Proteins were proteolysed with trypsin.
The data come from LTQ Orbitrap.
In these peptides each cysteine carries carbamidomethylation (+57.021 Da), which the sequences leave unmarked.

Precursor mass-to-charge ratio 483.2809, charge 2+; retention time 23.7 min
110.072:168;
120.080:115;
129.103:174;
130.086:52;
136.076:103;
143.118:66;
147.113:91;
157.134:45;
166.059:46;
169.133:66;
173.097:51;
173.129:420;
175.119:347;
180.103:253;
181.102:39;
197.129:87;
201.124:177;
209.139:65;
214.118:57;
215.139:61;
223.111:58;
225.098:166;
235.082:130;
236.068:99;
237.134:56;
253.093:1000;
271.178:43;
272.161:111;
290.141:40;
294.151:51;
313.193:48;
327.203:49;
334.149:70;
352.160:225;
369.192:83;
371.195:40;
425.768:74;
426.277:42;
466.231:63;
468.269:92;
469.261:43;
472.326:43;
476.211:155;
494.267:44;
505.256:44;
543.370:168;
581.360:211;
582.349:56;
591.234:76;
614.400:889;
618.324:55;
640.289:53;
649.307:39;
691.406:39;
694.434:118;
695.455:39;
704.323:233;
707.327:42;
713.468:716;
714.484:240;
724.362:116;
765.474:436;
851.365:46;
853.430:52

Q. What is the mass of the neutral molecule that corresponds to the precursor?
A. The calculation (m/z − 1.00728) × 2 returns 964.547 Da.

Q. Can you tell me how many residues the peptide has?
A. A total of 9 residues.

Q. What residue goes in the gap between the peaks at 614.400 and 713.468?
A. A difference of 99.068 is observed; it matches valine (V), residue mass 99.068.

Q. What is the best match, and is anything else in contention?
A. {"DHVAAAILR": "99%"}

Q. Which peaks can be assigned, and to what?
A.
253.093 b2
614.400 y6
713.468 y7
175.119 y1
352.160 b3
110.072 H immonium
225.098 a2
235.082 b2-18
425.768 y8(2+)
334.149 b3-18
209.139 int(HV-28)
214.118 int(AAA)
237.134 int(HV)
327.203 int(AAAI)
271.178 y2-17
472.326 y4

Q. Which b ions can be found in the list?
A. b2 and b3.

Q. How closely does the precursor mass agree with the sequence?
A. The mass error is +1.9 ppm, as the calculated m/z is 483.2800.

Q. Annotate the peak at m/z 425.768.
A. That's y8(2+) at m/z 425.768, in other words the last 8 residues (HVAAAILR), charge 2+.

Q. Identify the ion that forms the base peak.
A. Identity of m/z 253.093: b2 - the first 2 residues (DH), charge 1+.